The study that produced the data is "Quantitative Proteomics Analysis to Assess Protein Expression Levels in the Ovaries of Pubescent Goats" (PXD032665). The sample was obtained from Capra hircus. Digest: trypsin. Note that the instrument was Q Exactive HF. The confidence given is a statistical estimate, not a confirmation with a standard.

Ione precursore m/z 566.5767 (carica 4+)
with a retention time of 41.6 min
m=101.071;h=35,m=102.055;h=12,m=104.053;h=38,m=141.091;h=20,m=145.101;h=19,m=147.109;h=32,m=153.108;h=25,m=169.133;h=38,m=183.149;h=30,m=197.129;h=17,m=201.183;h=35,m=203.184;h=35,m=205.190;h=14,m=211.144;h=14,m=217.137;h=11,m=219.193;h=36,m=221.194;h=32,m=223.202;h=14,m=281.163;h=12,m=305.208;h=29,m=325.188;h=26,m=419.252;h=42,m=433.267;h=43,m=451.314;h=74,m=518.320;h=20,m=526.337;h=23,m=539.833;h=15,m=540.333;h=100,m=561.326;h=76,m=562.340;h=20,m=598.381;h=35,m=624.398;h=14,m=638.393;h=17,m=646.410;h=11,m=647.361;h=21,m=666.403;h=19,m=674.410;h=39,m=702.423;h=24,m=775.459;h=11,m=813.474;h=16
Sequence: (+304.21)-NVEK(+304.21)PVQMMFK(+304.21)
Certainty: near certain
Intensity explained: 39%; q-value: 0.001; Observed mass: 2262.278 Da; Order not fixed by the main ion series: P5-V6
Peak labels:
451.314,y1+
598.381,y2+
419.252,b1+
518.320,b2+
647.361,b3+
540.333,b4++
638.393,b6++
702.423,b7++
101.071,Imm-Q
102.055,Imm-E
104.053,Imm-M
305.208,whole tag